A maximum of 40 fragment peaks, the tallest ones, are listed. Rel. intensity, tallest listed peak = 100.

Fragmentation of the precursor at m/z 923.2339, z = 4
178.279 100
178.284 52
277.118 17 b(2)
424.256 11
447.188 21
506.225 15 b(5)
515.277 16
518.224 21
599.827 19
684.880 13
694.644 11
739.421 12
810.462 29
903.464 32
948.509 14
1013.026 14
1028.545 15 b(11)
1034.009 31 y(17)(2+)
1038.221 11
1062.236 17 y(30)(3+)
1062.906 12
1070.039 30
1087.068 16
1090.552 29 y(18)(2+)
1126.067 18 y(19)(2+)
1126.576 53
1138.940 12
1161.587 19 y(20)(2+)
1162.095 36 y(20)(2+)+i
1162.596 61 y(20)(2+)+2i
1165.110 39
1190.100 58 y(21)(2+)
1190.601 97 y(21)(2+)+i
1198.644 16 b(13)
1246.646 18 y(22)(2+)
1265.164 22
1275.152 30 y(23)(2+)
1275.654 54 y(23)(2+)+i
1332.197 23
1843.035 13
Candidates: {"FEAGTPIIAGAIGLGAAIDFLEEIGLDEISRHEHK": 0.90}
Formula: C166H261N43O52; Mass error: -1.0 ppm; Bonds covered: 10 of 34; Order not shown by the fragments: F1-E2, A3-T5, P6-A11, D19-K35

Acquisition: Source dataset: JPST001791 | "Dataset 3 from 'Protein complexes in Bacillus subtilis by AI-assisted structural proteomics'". The sample was sourced from Bacillus subtilis subsp. subtilis str. 168. Experimental condition: strain: 168; material: cells, soluble proteome; treatment: in-cell crosslinking with DSSO; extract: crosslinked peptides enriched by cation exchange and size exclusion chromatography. The protease here was trypsin. Measured on Orbitrap Fusion Lumos.